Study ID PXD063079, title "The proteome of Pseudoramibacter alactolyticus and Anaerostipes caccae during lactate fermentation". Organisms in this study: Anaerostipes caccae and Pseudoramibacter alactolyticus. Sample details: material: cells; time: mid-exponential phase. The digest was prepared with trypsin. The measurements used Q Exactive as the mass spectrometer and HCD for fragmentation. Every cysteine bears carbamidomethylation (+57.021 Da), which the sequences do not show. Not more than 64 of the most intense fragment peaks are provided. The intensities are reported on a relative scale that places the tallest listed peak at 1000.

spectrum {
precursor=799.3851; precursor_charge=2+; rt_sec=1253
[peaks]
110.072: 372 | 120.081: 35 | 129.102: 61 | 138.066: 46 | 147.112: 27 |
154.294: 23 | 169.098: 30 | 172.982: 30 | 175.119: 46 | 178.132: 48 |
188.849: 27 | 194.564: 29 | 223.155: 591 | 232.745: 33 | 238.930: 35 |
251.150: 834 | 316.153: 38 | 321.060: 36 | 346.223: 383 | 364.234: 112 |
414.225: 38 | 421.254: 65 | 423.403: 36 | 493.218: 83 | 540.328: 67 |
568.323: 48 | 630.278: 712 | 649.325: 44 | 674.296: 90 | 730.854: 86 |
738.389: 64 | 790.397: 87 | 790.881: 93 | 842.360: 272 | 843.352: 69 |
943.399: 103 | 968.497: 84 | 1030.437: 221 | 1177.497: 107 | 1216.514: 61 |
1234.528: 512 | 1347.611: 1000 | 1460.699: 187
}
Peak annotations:
1347.611: y12
251.150: b2
630.278: y5
223.155: a2
1234.528: y11
346.223: b3-18
110.072: H immonium
842.360: y7
1030.437: y9
1460.699: y13
364.234: b3
1177.497: y10
943.399: y8
730.854: y13^2
493.218: y4
540.328: a5
421.254: b4
738.389: b7-18
1216.514: y11-18
568.323: b5
175.119: y1
120.081: F immonium
Assignment: HLLGFSTPDHGTCR
Confidence in the match: 0.99
Lower-ranked matches: none in contention
Modified residues: only the fixed ones; Elemental formula: C68H104N22O21S; Calculated monoisotopic mass: 1596.7467 Da; Intensity explained: 86%; Cleavages seen: 10 of 13; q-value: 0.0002; Protein: ABC transporter, ATP-binding protein (ANACAC_03753, B0MJE1); Residues: 48-61; Measured neutral mass: 1596.756 Da; Residues whose order the peaks leave open: P8-D9, G11-C13